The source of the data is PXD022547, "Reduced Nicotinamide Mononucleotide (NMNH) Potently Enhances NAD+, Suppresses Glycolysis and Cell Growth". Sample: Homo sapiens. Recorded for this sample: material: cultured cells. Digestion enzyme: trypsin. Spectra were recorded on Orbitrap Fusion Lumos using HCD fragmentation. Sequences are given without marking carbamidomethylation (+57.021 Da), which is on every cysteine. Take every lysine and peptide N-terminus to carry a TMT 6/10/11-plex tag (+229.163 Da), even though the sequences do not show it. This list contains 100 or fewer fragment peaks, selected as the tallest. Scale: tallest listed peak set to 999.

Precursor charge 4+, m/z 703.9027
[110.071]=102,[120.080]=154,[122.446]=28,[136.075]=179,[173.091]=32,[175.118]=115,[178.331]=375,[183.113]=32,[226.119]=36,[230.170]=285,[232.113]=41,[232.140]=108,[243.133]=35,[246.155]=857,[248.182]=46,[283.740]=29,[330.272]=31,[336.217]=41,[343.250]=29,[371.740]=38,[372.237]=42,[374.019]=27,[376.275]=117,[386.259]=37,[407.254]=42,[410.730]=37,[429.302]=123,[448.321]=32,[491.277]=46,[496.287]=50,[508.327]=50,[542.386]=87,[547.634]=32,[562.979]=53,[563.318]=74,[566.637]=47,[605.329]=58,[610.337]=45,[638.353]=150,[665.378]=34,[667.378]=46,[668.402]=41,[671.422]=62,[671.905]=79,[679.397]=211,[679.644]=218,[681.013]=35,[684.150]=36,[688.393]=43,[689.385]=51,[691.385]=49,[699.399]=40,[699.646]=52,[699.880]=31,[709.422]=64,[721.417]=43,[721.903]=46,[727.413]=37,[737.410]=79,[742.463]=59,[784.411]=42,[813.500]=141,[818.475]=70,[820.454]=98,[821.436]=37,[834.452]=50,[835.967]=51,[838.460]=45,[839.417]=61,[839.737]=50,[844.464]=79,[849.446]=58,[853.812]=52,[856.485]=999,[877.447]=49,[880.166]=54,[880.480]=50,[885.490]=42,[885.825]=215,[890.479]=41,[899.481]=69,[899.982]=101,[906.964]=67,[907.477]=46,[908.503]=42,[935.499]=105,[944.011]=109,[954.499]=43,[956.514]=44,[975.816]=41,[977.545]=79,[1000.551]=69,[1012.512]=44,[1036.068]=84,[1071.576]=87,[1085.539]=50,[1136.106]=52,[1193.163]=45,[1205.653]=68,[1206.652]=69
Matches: none found